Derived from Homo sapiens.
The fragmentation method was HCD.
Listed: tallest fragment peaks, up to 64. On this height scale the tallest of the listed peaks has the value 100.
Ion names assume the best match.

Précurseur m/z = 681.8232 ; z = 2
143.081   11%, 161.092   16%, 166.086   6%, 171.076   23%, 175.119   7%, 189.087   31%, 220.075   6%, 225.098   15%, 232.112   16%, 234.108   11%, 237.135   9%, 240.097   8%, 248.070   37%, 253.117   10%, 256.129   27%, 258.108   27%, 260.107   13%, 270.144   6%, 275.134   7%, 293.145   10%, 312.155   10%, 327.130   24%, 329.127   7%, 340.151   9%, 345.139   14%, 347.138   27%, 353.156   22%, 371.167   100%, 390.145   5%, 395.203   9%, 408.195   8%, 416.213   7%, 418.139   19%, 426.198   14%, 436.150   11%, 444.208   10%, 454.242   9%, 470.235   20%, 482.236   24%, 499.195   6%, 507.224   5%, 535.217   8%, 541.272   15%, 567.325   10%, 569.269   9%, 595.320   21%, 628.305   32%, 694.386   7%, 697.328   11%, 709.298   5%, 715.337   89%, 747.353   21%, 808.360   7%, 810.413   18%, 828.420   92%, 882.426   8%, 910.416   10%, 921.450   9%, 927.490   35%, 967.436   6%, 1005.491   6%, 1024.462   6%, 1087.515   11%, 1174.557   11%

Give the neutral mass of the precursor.
1361.632 Da [(m/z − 1.00728) × 2].

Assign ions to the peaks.
234.108: y2 | 371.167: y3 | 470.235: y4 | 541.272: y5 | 628.305: y6 | 715.337: y7 | 828.420: y8 | 927.490: y9 | 1087.515: y10 | 1174.557: y11 | 189.087: b2 | 436.150: b4 | 535.217: b5 | 353.156: y3-H2O | 697.328: y7-H2O | 810.413: y8-H2O | 171.076: b2-H2O | 258.108: b3-H2O | 418.139: b4-H2O | 161.092: a2 | 507.224: a5 | 220.075: internal SC(+57.02)-CO | 225.098: internal HS | 232.112: internal C(+57.02)V-CO | 237.135: internal VH | 248.070: internal SC(+57.02) | 260.107: internal C(+57.02)V | 329.127: internal SC(+57.02)V-H2O | 347.138: internal SC(+57.02)V | 395.203: internal SAVH

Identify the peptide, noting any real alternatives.
STSC(+57.02)VLSSAVHSQ, probability 90%

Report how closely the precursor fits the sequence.
By calculation the m/z is 681.8195, which means an error of +5.4 ppm.

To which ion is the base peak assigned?
The peak at m/z 371.167 belongs to y3, i.e. the last 3 residues (HSQ), charge 1+.

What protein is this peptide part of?
Methylosome protein WDR77 (WDR77, Q9BQA1), residues 244 to 256.

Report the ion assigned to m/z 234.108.
The ion y2 accounts for m/z 234.108: the last 2 residues (SQ), charge 1+.